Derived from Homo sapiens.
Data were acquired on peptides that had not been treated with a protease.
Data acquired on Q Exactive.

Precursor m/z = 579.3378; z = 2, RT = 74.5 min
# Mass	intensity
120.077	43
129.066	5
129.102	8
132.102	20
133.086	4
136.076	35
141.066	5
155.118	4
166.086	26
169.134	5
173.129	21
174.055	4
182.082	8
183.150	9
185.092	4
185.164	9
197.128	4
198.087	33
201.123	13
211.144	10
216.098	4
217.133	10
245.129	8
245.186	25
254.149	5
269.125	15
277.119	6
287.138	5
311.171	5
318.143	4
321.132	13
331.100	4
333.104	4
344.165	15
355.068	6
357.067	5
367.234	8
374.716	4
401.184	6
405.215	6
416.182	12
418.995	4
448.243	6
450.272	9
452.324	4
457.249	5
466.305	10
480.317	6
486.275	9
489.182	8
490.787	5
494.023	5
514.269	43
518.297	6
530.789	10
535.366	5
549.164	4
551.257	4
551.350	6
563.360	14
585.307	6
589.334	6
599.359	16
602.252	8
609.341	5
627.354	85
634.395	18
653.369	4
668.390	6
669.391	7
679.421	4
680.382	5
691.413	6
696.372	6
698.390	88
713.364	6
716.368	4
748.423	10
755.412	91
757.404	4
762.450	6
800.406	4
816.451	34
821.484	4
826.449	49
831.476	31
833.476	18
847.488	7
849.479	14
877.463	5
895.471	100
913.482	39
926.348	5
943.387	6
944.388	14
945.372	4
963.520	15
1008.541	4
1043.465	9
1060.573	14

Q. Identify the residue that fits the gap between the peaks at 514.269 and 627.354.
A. The gap equals 113.085 and corresponds to leucine or isoleucine (L/I), which has a residue mass of 113.084.

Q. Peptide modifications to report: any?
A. Yes, it is modified: oxidation on M1.

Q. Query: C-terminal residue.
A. Residue: leucine or isoleucine (L/I).

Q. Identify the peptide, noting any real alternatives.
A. M[+15.9949]PVGLIAGASLL - confident, 98%

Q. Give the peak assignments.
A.
129.066	internal AG
132.102	y1
173.129	internal SL-CO
198.087	internal GAS-H2O
201.123	internal SL
216.098	internal GAS
245.186	y2
254.149	internal PVG
344.165	b3
367.234	internal PVGL
401.184	b4
450.272	b5-CH4SO
480.317	internal PVGLI
486.275	a5
514.269	b5
599.359	a6
609.341	b6-H2O
627.354	b6
634.395	b7-CH4SO
680.382	b7-H2O
691.413	b8-CH4SO
698.390	b7
755.412	b8
762.450	b9-CH4SO
826.449	b9
849.479	b10-CH4SO
895.471	b10-H2O
913.482	b10
Likely co-fragmented peptide: VPFPRLHFF/2 at m/z 580.33, with y1 166.086, b2 197.128, y6 816.451, b7 847.488, y7 963.520, y8 1060.573